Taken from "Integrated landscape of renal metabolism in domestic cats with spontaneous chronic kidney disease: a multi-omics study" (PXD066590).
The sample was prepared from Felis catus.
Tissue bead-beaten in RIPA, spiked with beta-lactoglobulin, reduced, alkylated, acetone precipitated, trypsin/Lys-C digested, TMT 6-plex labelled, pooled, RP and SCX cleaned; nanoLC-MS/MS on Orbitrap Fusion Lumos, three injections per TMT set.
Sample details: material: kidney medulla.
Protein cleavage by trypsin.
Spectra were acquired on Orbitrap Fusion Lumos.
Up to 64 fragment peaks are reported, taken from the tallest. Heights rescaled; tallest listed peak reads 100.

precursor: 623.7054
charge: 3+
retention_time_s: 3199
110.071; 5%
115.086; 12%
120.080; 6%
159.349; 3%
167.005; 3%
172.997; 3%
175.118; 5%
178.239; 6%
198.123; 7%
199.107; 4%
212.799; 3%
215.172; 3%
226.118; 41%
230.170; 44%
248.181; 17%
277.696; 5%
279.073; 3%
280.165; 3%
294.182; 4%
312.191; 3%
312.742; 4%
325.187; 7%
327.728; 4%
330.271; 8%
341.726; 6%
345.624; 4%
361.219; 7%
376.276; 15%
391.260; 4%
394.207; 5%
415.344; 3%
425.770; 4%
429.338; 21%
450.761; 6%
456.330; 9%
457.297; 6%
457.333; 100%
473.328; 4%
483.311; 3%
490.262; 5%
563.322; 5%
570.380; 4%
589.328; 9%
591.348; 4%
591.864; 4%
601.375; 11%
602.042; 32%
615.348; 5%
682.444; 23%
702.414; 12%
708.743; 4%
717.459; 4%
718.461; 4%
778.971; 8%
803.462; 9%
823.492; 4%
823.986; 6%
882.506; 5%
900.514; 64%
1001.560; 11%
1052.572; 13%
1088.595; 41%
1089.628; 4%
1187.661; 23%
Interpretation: K(+229.16)VPQVSTPTLVEVSR
Certainty: fairly confident
Other contenders: none close
Mods: a TMT 6/10/11-plex tag on K1
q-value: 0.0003
Residues whose order the peaks leave open: K1-V2, V13-S14
What each peak is:
ion	m/z
y1	175.118
y3	361.219
y4	490.262
y5	589.328
y6	702.414
y7	803.462
y8	900.514
y8^2	450.761
y9	1001.560
y10	1088.595
y11	1187.661
b2	457.333
b3^2	277.696
b4	682.444
b4^2	341.726
b5^2	391.260
y8-H2O	882.506
b6-H2O^2	425.770
a1	330.271
a2	429.338
internal-PQ-CO	198.123
internal-TP	199.107
internal-PQ	226.118
internal-PTL-H2O	294.182
internal-PTL	312.191
internal-VPQ	325.187
tag ion	230.170